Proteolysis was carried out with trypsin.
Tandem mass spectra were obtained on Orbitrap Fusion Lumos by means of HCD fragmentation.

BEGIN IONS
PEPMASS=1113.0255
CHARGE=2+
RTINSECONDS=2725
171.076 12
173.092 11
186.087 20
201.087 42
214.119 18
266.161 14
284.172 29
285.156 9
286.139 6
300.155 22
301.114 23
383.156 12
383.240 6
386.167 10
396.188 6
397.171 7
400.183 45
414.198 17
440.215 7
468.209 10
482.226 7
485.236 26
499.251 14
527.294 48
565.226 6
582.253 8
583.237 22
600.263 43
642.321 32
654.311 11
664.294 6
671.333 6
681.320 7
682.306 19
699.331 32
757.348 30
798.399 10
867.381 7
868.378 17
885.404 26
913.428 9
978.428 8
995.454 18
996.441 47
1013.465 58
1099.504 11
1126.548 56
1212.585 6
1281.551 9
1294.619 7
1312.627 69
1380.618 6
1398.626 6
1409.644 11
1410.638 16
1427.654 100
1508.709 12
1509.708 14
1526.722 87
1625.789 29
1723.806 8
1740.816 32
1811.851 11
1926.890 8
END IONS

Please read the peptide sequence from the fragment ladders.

The 2+ precursor at m/z 1113.0255 corresponds to a neutral mass of 2224.036 Da.

Reading the y ions from the C-terminus, with water plus a proton (19.018) as the start:
y2 284.172: +265.154 = a gap consistent with H + K
y3 383.240: +99.068 = V
y5 527.294: +144.054 = a gap consistent with G + S
y6 642.321: +115.027 = D
y7 757.348: +115.027 = D
y8 885.404: +128.056 = Q
y9 1013.465: +128.061 = Q
y10 1126.548: +113.083 = L/I
y11 1312.627: +186.079 = W
y12 1427.654: +115.027 = D
y13 1526.722: +99.068 = V
y14 1625.789: +99.067 = V
y15 1740.816: +115.027 = D
y16 1811.851: +71.035 = A
From the final y ion to the whole peptide (MH+): 413.19 = residues not identified by this step

In the b series, reading runs from the N-terminus and begins at a proton (1.007):
b2 201.087: +200.080 = a gap consistent with A + E
b3 300.155: +99.068 = V
b4 414.198: +114.043 = N
b5 485.236: +71.038 = A
b6 600.263: +115.027 = D
b7 699.331: +99.068 = V
b8 798.399: +99.068 = V
b9 913.428: +115.029 = D
b10 1099.504: +186.076 = W
b11 1212.585: +113.081 = L/I

The steps fix <200.080>VNADVVDWLQQDD<144.054>V<265.154>, where a mass stands for residues that they leave open. Any L could be I.

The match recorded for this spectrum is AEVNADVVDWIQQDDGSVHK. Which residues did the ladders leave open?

200.080 Da is AE, whose residues add up to 200.080.
144.054 Da is GS, whose residues add up to 144.053.
265.154 Da is HK, whose residues add up to 265.154.
Peptide mass: 2224.040 Da (calculated).

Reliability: confident
Peak identities:
* 173.092 = a2
* 186.087 = NA internal
* 201.087 = b2
* 214.119 = VN internal
* 266.161 = y2-H2O
* 284.172 = y2
* 285.156 = VNA internal
* 286.139 = ADV internal
* 300.155 = b3
* 301.114 = NAD internal
* 383.240 = y3
* 396.188 = b4-H2O
* 397.171 = b4-NH3
* 400.183 = VNAD internal
* 414.198 = b4
* 468.209 = b5-NH3
* 485.236 = b5
* 527.294 = y5
* 582.253 = b6-H2O
* 583.237 = b6-NH3
* 600.263 = b6
* 642.321 = y6
* 671.333 = a7
* 681.320 = b7-H2O
* 682.306 = b7-NH3
* 699.331 = b7
* 757.348 = y7
* 798.399 = b8
* 868.378 = y8-NH3
* 885.404 = y8
* 913.428 = b9
* 995.454 = y9-H2O
* 996.441 = y9-NH3
* 1013.465 = y9
* 1099.504 = b10
* 1126.548 = y10
* 1212.585 = b11
* 1294.619 = y11-H2O
* 1312.627 = y11
* 1409.644 = y12-H2O
* 1410.638 = y12-NH3
* 1427.654 = y12
* 1508.709 = y13-H2O
* 1509.708 = y13-NH3
* 1526.722 = y13
* 1625.789 = y14
* 1723.806 = y15-NH3
* 1740.816 = y15
* 1811.851 = y16